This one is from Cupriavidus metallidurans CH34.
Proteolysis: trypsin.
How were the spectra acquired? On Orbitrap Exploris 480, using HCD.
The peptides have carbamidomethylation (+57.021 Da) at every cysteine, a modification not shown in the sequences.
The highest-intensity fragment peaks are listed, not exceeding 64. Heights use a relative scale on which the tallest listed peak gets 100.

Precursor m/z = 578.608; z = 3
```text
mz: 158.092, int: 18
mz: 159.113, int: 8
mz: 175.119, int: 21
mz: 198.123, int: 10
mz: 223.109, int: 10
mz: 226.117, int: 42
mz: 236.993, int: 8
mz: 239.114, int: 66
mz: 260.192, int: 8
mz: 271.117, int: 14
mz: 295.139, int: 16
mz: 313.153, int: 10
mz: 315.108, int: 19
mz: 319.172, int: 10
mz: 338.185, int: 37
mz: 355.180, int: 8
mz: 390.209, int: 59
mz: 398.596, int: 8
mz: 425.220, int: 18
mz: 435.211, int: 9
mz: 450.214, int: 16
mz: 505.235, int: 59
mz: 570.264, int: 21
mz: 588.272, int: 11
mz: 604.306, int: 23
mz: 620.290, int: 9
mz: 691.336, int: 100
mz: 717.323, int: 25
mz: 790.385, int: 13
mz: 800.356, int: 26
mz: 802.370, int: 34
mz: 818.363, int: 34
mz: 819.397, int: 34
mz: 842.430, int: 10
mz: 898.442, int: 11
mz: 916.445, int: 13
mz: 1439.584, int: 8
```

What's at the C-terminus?
The residue is arginine (R).

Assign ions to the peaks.
y1-NH3	158.092
y1	175.119
internal PQ-CO	198.123
internal PQ	226.117
b2	239.114
internal PQS-H2O	295.139
internal PQS	313.153
y3	319.172
b3	338.185
y4	390.209
b4	425.220
y9-NH3 2+	450.214
y5	505.235
b5-H2O	570.264
b5	588.272
y6	604.306
y7	691.336
b6	717.323
b7-H2O	800.356
y8-NH3	802.370
b7	818.363
y8	819.397
y9-H2O	898.442
y9	916.445

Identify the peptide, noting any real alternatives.
THVSYETPQSVDASGR (prob. 0.99)